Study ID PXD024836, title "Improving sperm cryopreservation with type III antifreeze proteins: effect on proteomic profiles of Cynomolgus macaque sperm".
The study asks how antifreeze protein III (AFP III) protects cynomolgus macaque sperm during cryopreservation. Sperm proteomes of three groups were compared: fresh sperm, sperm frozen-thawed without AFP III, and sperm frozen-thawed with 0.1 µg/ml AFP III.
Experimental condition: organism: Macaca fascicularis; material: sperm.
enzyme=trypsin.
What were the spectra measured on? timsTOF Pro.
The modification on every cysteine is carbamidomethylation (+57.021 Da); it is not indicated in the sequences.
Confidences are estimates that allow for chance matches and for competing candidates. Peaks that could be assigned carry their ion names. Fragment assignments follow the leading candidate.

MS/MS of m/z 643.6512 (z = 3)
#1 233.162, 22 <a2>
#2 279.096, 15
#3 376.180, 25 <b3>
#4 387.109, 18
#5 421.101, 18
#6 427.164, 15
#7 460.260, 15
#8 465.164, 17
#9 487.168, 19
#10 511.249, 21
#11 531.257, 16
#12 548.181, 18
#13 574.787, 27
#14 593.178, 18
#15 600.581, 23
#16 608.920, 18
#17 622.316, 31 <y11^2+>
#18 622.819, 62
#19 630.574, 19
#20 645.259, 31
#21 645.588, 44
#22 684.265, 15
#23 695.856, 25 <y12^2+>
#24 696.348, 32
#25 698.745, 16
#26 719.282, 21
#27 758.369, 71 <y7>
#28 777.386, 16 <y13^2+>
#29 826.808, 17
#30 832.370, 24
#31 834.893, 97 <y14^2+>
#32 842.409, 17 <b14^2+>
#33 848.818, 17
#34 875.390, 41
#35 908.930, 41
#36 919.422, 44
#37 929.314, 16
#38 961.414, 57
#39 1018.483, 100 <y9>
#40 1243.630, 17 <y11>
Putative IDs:
* LFDYFPKPYPNTEAAR, highly likely, 90%
PTMs: none; Chemical formula: C92H129N21O25; Calculated monoisotopic mass: 1927.9468 Da; Precursor mass error: -7.8 ppm; Explained intensity: 36%; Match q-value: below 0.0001; Precursor neutral mass: 1927.932 Da